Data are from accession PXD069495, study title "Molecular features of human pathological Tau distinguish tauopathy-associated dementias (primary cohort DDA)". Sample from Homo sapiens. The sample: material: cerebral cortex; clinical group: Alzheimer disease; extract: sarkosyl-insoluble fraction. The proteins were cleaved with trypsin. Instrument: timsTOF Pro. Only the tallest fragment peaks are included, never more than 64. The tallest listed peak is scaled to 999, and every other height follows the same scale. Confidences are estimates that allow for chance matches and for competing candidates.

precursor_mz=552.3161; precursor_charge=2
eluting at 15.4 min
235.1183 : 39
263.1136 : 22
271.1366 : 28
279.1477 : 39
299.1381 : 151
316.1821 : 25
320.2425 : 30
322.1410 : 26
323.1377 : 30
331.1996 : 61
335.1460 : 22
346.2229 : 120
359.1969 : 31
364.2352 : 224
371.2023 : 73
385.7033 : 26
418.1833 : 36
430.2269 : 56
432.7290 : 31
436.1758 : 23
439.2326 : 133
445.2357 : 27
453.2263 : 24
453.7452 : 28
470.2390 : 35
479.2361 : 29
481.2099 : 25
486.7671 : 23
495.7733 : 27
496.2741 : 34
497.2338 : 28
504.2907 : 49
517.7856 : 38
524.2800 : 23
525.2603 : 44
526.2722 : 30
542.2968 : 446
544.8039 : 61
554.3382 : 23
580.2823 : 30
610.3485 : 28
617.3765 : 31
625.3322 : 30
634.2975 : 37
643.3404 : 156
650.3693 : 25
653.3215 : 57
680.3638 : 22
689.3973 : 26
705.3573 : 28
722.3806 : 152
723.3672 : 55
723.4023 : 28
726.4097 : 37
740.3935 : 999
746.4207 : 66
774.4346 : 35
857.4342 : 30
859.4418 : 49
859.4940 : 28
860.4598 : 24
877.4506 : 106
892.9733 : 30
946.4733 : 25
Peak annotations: 331.1996 y3+ +SPK; 445.2357 y4+ +N; 542.2968 y5+ +P; 643.3404 y6+ +T; 740.3935 y7+ +P; 877.4506 y8+ +H; 439.2326 y8++; 495.7733 y9++ +L; 364.2352 b3+ +ILH; 860.4598 b8+; 524.2800 y5-H2O+; 525.2603 y5-NH3+; 625.3322 y6-H2O+; 722.3806 y7-H2O+; 723.3672 y7-NH3+; 859.4418 y8-H2O+; 430.2269 y8-H2O++; 486.7671 y9-H2O++; 346.2229 b3-H2O+; 235.1183 internal-HP; 299.1381 internal-PNS; 497.2338 internal-PTPNS
Interpretation: ILHPTPNSPK, 99%
Mods: none; Calculated mass: 1102.6135 Da; Precursor mass error: +3.8 ppm; Intensity explained: 68%; Precursor neutral mass: 1102.618 Da; Termini: one end was not made by the enzyme; Residues the ladder does not order: P9-K10